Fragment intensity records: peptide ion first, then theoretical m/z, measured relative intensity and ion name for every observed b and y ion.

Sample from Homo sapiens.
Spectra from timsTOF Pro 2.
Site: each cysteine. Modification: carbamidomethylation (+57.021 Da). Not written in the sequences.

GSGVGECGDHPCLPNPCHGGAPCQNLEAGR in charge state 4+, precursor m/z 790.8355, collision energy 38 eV
273.156	79	y5²⁺
303.178	74	y3
432.220	100	y4
545.304	35	y5
659.347	65	y6
683.818	90	y13²⁺
947.436	53	y8
1044.489	47	y9
1102.991	86	y20²⁺
1172.548	86	y11
1229.569	60	y12

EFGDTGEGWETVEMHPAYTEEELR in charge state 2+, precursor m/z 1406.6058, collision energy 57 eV
417.246	46	y3
546.288	51	y4
607.236	58	b6
736.278	56	b7
776.378	60	y6
1010.479	100	y8
1107.532	50	y9
1108.422	28	b10
1244.591	27	y10
1437.580	14	b13
1504.674	45	y12

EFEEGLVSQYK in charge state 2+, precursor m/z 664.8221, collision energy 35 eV
277.118	38	b2
438.235	51	y3
525.267	100	y4
624.335	42	y5
705.309	39	b6
737.419	51	y6
794.441	78	y7
923.483	35	y8
1052.526	32	y9

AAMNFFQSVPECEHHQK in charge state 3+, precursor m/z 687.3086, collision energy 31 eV
388.165	41	b4
412.230	50	y3
532.733	100	y8²⁺
549.289	52	y4
678.332	58	y5
689.812	54	y11²⁺
763.346	62	y12²⁺
836.880	52	y13²⁺
838.362	27	y6
893.902	65	y14²⁺
897.392	40	b8
959.422	45	y15²⁺
967.405	38	y7
1064.458	34	y8
1250.558	32	y10

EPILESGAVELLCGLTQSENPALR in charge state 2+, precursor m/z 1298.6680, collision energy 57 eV
359.240	97	y3
456.293	48	y4
570.336	34	y5
582.313	39	b5
669.345	76	b6
786.410	55	y7
797.404	100	b8
896.472	84	b9
914.469	65	y8
1015.517	56	y9
1025.515	13	b10
1185.622	29	y11
1251.683	7	b12
1345.653	83	y12
1458.737	13	y13

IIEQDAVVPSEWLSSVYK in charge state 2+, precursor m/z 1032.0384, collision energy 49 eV
310.176	74	y2
356.218	15	b3
583.309	57	y5
670.341	50	b6
696.393	54	y6
769.409	99	b7
868.477	59	b8
882.472	93	y7
1098.547	44	y9
1195.599	100	y10
1294.668	31	y11
1393.736	29	y12

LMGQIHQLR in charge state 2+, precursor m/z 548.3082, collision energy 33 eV
416.262	34	y3
430.212	42	b4
553.320	68	y4
666.405	33	y5
680.355	36	b6
794.463	21	y6
808.413	24	b7
851.485	100	y7
982.525	27	y8

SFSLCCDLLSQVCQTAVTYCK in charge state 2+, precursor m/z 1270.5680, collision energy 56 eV
235.108	100	b2
470.207	62	y3
571.254	48	y4
670.323	80	y5
741.360	90	y6
842.408	45	y7
870.312	29	b7
983.396	51	b8
1096.480	58	b9
1357.624	49	y11